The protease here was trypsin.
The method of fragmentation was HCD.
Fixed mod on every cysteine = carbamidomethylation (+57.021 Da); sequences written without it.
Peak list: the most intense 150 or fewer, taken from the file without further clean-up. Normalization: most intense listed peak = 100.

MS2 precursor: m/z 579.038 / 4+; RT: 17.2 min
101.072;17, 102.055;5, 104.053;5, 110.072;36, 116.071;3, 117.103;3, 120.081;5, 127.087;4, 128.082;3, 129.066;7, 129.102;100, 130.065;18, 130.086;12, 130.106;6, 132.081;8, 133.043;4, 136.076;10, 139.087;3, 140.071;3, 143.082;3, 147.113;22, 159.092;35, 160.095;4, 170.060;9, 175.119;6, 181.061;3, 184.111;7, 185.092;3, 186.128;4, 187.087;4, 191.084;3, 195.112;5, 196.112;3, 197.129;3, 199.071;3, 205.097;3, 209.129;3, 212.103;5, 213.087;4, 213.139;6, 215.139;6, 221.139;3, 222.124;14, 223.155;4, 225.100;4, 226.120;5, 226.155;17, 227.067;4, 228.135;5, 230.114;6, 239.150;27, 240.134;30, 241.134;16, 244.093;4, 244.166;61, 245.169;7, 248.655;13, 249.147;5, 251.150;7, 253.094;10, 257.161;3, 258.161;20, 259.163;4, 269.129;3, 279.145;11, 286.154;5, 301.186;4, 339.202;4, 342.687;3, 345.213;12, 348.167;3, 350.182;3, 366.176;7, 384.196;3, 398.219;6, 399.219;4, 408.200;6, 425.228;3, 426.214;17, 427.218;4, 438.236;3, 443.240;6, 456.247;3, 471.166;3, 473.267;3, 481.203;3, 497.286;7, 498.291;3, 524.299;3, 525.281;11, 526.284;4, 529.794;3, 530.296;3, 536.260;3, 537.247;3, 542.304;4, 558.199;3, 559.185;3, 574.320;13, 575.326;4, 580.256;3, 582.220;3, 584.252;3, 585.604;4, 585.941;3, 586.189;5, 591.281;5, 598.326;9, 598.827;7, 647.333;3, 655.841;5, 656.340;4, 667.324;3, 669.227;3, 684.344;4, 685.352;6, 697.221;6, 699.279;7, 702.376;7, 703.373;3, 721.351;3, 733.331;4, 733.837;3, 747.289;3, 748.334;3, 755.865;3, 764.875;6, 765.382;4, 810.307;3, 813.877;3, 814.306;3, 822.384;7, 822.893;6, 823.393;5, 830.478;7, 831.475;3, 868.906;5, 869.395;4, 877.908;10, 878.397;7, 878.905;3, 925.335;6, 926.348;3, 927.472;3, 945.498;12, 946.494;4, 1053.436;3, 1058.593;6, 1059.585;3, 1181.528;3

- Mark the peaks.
  147.113 y(1) | 244.166 y(2) | 345.213 y(3) | 473.267 y(4) | 574.320 y(5) | 702.376 y(6) | 830.478 y(7) | 945.498 y(8) | 1058.593 y(9) | 529.794 y(9)++ | 598.326 y(10)++ | 655.841 y(11)++ | 721.351 y(12)++ | 764.875 y(13)++ | 822.384 y(14)++ | 591.281 y(15)+++ | 257.161 b(2) | 443.240 b(3) | 222.124 b(3)++ | 542.304 b(4) | 129.102 y(1)-H2O | 130.086 y(1)-NH3 | 226.155 y(2)-H2O | 456.247 y(4)-NH3 | 228.135 y(4)-H2O++ | 279.145 y(5)-NH3++ | 685.352 y(6)-NH3 | 342.687 y(6)-H2O++ | 647.333 y(11)-NH3++ | 755.865 y(13)-H2O++ | 813.877 y(14)-NH3++ | 877.908 y(15)-NH3++ | 239.150 b(2)-H2O | 240.134 b(2)-NH3 | 120.081 b(2)-H2O++ | 425.228 b(3)-H2O | 426.214 b(3)-NH3 | 524.299 b(4)-H2O | 525.281 b(4)-NH3 | 384.196 b(6)-H2O++ | 733.331 b(12)-H2O++ | 101.072 a(1) | 212.103 QT-H2O internal | 223.155 HL-CO internal | 225.100 DH-CO internal | 230.114 QT internal | 244.093 QD internal | 251.150 HL internal | 253.094 DH internal | 258.161 WV-CO internal | 286.154 WV internal | 366.176 DHL internal | 471.166 SMDH internal | 481.203 DHLD internal | 104.053 immonium M | 110.072 immonium H | 159.092 immonium W | 130.106 y(1)-H2O iso1 | 160.095 immonium W iso1 | 245.169 y(2) iso1 | 259.163 WV-CO internal iso1 | 427.218 b(3)-NH3 iso1 | 526.284 b(4)-NH3 iso1 | 530.296 y(9)++ iso1 | 575.326 y(5) iso1 | 598.827 y(10)++ iso1 | 656.340 y(11)++ iso1 | 703.373 y(6) iso1 | 733.837 b(12)-H2O++ iso1 | 765.382 y(13)++ iso1 | 822.893 y(14)++ iso1 | 823.393 y(14)++ iso2 | 831.475 y(7) iso1 | 946.494 y(8) iso1

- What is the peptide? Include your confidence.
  {"QKWVQDSMDHLDKQTQTPK": "99%"}

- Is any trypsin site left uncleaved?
  2 found, after K2 and K13.